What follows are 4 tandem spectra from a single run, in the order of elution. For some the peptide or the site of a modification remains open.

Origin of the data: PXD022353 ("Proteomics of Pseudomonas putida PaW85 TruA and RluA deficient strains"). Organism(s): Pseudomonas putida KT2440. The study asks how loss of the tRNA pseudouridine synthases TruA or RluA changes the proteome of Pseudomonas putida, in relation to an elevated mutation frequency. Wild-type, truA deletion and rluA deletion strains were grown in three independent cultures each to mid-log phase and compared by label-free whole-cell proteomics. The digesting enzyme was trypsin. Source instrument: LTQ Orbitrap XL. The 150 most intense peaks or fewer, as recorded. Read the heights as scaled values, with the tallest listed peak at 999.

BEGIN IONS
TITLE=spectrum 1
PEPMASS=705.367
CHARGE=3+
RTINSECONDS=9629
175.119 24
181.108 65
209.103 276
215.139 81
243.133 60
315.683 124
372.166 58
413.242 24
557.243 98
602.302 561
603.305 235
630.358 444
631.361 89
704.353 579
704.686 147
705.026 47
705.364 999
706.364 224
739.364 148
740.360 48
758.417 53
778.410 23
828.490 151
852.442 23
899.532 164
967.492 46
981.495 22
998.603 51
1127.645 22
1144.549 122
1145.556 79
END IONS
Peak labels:
175.119 → y1
630.358 → y6
315.683 → y6^2
758.417 → y8
778.410 → y15^2
243.133 → b2
215.139 → a2
413.242 → internal ELVA
631.361 → y6 13C
Leading candidate: EIDSLRELVANDGAPSGTLR via the M+1 peak (0.90)
Backbone bonds with an ion: 5 of 19; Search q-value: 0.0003; Protein match: Transcriptional regulator, LysR family (PP_3227, Q88HX6); Neutral mass: 2113.079 Da (M+1 peak)

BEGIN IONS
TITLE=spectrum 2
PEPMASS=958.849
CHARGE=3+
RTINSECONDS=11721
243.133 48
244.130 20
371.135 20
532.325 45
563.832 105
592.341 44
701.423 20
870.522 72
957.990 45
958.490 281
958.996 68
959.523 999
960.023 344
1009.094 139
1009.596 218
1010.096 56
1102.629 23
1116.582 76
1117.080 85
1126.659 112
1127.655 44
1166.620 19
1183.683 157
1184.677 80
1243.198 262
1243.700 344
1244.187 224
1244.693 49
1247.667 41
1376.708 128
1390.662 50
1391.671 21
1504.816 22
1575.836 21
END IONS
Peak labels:
701.423 → y7
1126.659 → y12
563.832 → y12^2
1183.683 → y13
592.341 → y13^2
1009.094 → y21^2
1243.198 → y26^2
371.135 → b3-H2O
244.130 → internal VGS
1009.596 → y21^2 13C
1010.096 → y21^2 13C2
1127.655 → y12 13C
1184.677 → y13 13C
1243.700 → y26^2 13C
Leading candidate: EVC[Carbamidomethyl]PGQADPSRPALVIGPGTGLGVGSLLR via the M+1 peak (0.60)
Neutral mass: 2873.525 Da (M+1 peak)

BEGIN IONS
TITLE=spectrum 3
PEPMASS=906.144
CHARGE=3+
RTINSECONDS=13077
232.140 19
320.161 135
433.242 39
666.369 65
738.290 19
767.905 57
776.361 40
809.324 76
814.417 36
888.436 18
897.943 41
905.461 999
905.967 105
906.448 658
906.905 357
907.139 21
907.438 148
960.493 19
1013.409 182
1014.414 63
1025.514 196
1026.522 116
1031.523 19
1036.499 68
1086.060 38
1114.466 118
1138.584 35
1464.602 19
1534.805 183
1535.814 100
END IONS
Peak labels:
814.417 → y6
1025.514 → y8
1138.584 → y9
1534.805 → y13
767.905 → y13^2
320.161 → b3
433.242 → b4
1026.522 → y8 13C
1535.814 → y13 13C
Leading candidate: GVYLLVTSNYAPEGLLPNPLYHER via the M+1 peak (0.75) or GVYLLVTSN[Deamidated]YAPEGLLPNPLYHER (0.15)
Either deamidation, or the instrument picked a heavier isotope.
Protein match: Cell division protein ZapE (PP_2352, Q88KD8); Neutral mass: 2715.410 Da (M+1 peak)

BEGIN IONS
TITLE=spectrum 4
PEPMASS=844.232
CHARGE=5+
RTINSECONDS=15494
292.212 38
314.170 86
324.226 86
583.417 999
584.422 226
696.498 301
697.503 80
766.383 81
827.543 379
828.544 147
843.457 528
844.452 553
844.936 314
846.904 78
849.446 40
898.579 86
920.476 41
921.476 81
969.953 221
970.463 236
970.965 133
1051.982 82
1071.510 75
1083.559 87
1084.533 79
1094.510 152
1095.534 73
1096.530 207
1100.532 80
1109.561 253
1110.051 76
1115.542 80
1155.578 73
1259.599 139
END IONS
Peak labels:
583.417 → y5
292.212 → y5^2
696.498 → y6
827.543 → y7
898.579 → y8
766.383 → b7
969.953 → b17^2
846.904 → b15-H2O^2
324.226 → internal LPL
584.422 → y5 13C
697.503 → y6 13C
828.544 → y7 13C
970.463 → b17^2 13C
970.965 → b17^2 13C2
Leading candidate: EFAPHLAPNEKSPEYIDYLQWIHFSESSAMLPLLLK via the M+3 peak (0.55)
Neutral mass: 4216.124 Da (M+3 peak)